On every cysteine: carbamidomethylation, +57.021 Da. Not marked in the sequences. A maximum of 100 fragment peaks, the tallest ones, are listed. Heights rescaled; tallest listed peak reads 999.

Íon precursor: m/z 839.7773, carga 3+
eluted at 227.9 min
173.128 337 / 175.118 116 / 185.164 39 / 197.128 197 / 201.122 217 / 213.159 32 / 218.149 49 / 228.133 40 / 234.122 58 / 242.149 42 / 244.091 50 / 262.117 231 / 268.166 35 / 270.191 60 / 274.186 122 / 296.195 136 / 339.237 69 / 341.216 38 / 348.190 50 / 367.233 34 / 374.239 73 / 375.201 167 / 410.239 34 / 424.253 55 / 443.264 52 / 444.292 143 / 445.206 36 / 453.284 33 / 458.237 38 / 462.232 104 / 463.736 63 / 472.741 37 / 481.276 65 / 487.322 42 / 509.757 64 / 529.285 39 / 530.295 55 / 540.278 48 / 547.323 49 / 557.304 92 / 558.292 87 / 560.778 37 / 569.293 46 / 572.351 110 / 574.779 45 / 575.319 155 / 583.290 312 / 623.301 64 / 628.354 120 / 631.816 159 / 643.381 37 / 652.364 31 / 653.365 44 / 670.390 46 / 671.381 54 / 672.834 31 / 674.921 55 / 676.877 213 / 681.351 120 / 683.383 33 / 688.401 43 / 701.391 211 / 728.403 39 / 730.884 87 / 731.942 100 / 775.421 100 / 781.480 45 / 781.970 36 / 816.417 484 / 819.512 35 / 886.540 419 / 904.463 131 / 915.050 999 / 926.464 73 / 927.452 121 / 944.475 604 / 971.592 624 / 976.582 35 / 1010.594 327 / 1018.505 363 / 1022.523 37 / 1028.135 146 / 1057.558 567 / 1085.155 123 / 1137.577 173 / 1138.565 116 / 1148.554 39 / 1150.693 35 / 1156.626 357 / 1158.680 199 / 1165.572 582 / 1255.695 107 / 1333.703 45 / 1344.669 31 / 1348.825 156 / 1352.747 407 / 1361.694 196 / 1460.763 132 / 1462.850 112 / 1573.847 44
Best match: RLPNFFENFPVVLQDEQGIVR [near certain]
Chemical formula: C116H177N31O32; Mass error: -3.0 ppm; Matched intensity: 57%; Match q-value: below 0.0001; Order not fixed by the main ion series: R1-L2, P3-F5, G18-I19
Fragment assignments: 944.475 [y8+], 1165.572 [b9+], 1057.558 [y9+], 816.417 [y7+], 1352.747 [y12+], 1018.505 [b8+], 1156.626 [y10+], 583.290 [b9++], 262.117 [int NF], 676.877 [y12++], 701.391 [y6+], 197.128 [int PV], 1361.694 [b11+], 1137.577 [a9+], 631.816 [b10++], 444.292 [y4+], 296.195 [int PVV], 1460.763 [b12+], 904.463 [b7+], 274.186 [y2+], 927.452 [y8-NH3+], 681.351 [b11++], 628.354 [b5+], 175.118 [y1+], 572.351 [y5+], 1255.695 [y11+], 775.421 [b6+], 730.884 [b12++], 926.464 [y8-H2O+], 623.301 [b10-NH3++], 509.757 [b8++], 463.736 [y8-H2O++], 270.191 [b2+], 234.122 [int NF-CO], 443.264 [int FPVV], 244.091 [int EN], 1333.703 [a11+], 574.779 [b9-NH3++], 1573.847 [b13+], 242.149 [int LQ], 1148.554 [b9-NH3+], 185.164 [int VL-CO], 529.285 [y9++], 458.237 [int NFPV], 341.216 [int VLQ], 472.741 [y8++], 683.383 [y6-H2O+], 213.159 [int VL], 652.364 [int PVVLQD], 672.834 [b11-NH3++], 1344.669 [b11-NH3+]
Further peaks fit a co-eluting peptide: TVFNLLGPLVNPLKPQAQVLGVAK [z=3] - 201.122 [b2+], 218.149 [y2+], 348.190 [b3+], 374.239 [y4+], 462.232 [b4+], 487.322 [y5+], 575.319 [b5+], 688.401 [b6+], 1010.594 [y10+], 1348.825 [y13+]

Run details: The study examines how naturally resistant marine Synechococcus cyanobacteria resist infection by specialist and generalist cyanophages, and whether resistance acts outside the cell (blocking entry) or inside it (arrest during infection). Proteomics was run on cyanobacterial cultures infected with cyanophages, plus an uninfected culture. Conditions of this sample: organism: Synechococcus; treatment: cyanophage infection. The peptides result from digestion with trypsin. The instrument was Q Exactive, and the fragmentation method was HCD.